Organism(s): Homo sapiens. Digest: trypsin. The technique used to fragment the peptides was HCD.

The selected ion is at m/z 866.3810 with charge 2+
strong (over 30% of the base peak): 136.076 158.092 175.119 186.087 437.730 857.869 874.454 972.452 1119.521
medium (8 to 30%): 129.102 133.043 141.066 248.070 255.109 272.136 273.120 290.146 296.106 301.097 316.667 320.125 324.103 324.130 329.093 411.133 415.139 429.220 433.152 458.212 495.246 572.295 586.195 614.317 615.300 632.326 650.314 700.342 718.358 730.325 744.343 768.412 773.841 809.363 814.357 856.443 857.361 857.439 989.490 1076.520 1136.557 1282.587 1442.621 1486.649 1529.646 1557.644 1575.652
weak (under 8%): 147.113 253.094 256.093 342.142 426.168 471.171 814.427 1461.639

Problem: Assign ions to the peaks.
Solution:
175.119,y(1)
437.730,y(6)(2+)
857.869,precursor-NH3(2+)
186.087,b(2)
158.092,a(2)
1119.521,y(8)-NH3
874.454,y(6)
972.452,y(7)-NH3
136.076,imm. Y
615.300,y(4)-NH3
744.343,y(5)-NH3
1557.644,b(12)
248.070,int. SC(cam)
255.109,b(3)-H2O
1282.587,y(9)-NH3
273.120,b(3)
632.326,y(4)
773.841,y(11)(2+)
290.146,y(2)
415.139,b(4)-H2O
1442.621,b(11)
856.443,y(6)-H2O
296.106,int. C(cam)Y-CO
614.317,y(4)-H2O
1529.646,y(11)-NH3
809.363,y(12)(2+)
458.212,int. WRD
730.325,y(10)(2+)
429.220,y(3)-NH3
133.043,imm. C(cam)
411.133,int. SC(cam)Y
586.195,int. C(cam)YFD
433.152,b(4)
324.103,int. C(cam)Y
989.490,y(7)
1136.557,y(8)
272.136,y(2)-H2O
650.314,y(9)(2+)
495.246,y(7)(2+)
471.171,int. C(cam)YF
426.168,int. YFD
256.093,b(3)-NH3

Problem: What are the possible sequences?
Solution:
- NASC(cam)YFDIEWRDR [99%]

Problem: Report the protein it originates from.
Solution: Fascin (FSCN1, Q16658), residues 331 to 343.